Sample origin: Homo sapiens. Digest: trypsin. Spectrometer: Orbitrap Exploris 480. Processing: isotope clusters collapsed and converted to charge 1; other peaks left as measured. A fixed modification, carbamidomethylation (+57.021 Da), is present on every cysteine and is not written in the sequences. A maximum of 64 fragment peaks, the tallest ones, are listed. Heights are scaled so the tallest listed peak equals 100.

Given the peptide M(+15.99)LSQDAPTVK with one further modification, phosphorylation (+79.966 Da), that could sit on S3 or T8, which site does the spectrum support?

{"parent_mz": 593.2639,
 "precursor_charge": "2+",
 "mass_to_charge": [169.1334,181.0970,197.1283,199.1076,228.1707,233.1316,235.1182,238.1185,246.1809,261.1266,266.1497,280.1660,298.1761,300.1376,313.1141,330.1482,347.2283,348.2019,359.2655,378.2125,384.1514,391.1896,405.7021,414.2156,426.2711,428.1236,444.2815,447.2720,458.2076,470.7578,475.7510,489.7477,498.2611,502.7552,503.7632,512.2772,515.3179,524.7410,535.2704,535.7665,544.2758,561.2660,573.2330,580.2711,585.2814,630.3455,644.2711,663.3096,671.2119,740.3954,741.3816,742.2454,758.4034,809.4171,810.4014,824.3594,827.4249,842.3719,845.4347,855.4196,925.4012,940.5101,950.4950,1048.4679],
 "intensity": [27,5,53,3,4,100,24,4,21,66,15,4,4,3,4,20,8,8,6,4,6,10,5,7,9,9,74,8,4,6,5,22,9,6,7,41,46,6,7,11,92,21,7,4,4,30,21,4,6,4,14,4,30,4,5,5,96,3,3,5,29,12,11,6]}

The position is S3, as in M(+15.99)LS(+79.97)QDAPTVK. On the basis of y4 at 444.2815, y5 at 515.3179 and y6 at 630.3455, the site that fits is S3, not T8.

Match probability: 0.99
Identified fragments: y2 246.18; y3 347.23; y4 444.28; y5 515.32; y6 630.35; y7 758.40; y8 925.40; b2 261.13; b3 428.12; b5 671.21; b6 742.25; y2-H2O 228.17; y4-H2O 426.27; y7-H2O 740.40; y7-NH3 741.38; y8-H3PO4 827.42; y8-H3PO4^2 414.22; y9-H3PO4 940.51; y9-H3PO4^2 470.76; b2-CH4SO 197.13; b3-H3PO4 330.15; b4-H3PO4 458.21; b5-H3PO4 573.23; b6-H3PO4 644.27; b8-H3PO4 842.37; a2 233.13; parent-H3PO4^2 544.28; parent-CH4SO^2 561.27; internal-PT-H2O 181.10; internal-PT 199.11; internal-PTV-H2O 280.17; internal-PTV 298.18